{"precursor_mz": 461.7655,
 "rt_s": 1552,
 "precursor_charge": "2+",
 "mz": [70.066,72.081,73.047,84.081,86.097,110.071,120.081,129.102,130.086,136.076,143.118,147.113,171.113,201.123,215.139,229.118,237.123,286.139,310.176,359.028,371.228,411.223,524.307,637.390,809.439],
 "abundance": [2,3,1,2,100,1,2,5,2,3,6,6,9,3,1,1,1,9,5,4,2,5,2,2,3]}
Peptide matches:
1) LGDIITYK: 99%
Mods: none; Formula: C43H71N9O13; Monoisotopic mass: 921.5171 Da; Backbone bonds with an ion: 7 of 7; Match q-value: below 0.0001; Protein: Peptidase B (Aminopeptidase B) (pepB, B6EGY2); Residues: 260-267; Taxon: Aliivibrio salmonicida; Neutral mass: 921.516 Da; Order taken from the database: none
Explained peaks:
147.113: y1
310.176: y2
411.223: y3
524.307: y4
637.390: y5
809.439: y7
171.113: b2
286.139: b3
129.102: y1-H2O
130.086: y1-NH3
143.118: a2
201.123: int. DI-CO
215.139: int. IT
229.118: int. DI
84.081: K-NH3 immonium
86.097: L/I immonium
136.076: Y immonium

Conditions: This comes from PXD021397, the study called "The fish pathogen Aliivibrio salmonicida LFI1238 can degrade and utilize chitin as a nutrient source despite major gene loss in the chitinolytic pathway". The sample was obtained from Aliivibrio salmonicida LFI1238. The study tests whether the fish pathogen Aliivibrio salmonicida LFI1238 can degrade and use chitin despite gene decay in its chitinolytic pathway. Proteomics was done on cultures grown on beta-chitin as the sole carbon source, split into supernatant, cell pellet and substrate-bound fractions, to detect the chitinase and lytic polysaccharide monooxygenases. Sample details: strain: LFI1238; medium: minimal medium with 1% beta-chitin as sole carbon source; time: mid-exponential phase. Proteolytic enzyme: trypsin. Instrument = Q Exactive; fragmentation = HCD.